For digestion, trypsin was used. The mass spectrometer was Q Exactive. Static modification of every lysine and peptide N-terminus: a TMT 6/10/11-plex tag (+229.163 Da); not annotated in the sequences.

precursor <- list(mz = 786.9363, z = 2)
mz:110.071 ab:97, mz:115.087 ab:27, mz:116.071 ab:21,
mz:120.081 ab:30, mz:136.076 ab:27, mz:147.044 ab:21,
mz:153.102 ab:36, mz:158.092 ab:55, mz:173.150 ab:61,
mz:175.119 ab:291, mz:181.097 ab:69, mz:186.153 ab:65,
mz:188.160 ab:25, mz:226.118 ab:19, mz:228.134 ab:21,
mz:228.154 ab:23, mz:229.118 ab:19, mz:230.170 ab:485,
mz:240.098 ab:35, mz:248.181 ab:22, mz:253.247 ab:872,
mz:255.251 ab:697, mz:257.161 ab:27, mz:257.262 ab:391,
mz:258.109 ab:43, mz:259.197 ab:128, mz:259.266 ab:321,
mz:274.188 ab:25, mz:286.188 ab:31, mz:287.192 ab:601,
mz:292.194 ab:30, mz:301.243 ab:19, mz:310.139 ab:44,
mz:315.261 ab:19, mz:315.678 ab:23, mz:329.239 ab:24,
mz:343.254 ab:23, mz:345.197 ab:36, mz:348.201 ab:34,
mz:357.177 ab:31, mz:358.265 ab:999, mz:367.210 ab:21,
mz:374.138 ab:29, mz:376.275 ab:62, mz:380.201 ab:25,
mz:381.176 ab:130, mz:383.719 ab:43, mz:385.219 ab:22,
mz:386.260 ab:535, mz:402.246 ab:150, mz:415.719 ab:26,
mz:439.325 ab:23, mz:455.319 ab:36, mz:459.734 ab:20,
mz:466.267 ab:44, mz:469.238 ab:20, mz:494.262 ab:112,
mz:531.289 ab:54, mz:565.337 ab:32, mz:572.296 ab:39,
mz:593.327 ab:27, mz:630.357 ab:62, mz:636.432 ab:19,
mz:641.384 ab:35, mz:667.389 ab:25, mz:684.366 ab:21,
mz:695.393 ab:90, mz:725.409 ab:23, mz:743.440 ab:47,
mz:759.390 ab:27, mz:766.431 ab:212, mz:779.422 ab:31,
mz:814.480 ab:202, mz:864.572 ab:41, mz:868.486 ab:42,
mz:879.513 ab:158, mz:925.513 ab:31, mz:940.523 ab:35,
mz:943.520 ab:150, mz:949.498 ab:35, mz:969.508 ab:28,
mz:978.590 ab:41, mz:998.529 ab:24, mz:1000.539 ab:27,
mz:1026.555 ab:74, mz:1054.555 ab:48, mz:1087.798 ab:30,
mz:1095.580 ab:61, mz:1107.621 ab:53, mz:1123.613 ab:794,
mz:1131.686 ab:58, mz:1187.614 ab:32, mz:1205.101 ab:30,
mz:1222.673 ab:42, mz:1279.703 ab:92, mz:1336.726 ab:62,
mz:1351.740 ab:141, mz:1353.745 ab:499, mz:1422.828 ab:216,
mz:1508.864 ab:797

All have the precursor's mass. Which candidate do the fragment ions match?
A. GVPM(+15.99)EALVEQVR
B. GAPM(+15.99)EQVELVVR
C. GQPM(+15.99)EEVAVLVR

Candidate A, GVPM(+15.99)EALVEQVR. Matches (b and y ions) = 11 for A, 3 for B and 4 for C.

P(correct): 99%
Labelled peaks: 158.092: y1-NH3; 175.119: y1; 230.170: tag ion; 257.161: y2-NH3; 259.197: a1; 274.188: y2; 287.192: b1; 357.177: int VEQ; 358.265: a2; 374.138: int PM(+15.99)E; 385.219: y3-NH3; 386.260: b2; 402.246: y3; 455.319: a3; 531.289: y4; 695.393: b5-CH4SO; 743.440: y6; 759.390: b5; 766.431: b6-CH4SO; 814.480: y7; 879.513: b7-CH4SO; 943.520: b7; 1026.555: y9-CH4SO; 1107.621: b9-CH4SO; 1123.613: y10-CH4SO; 1187.614: y10; 1222.673: y11-CH4SO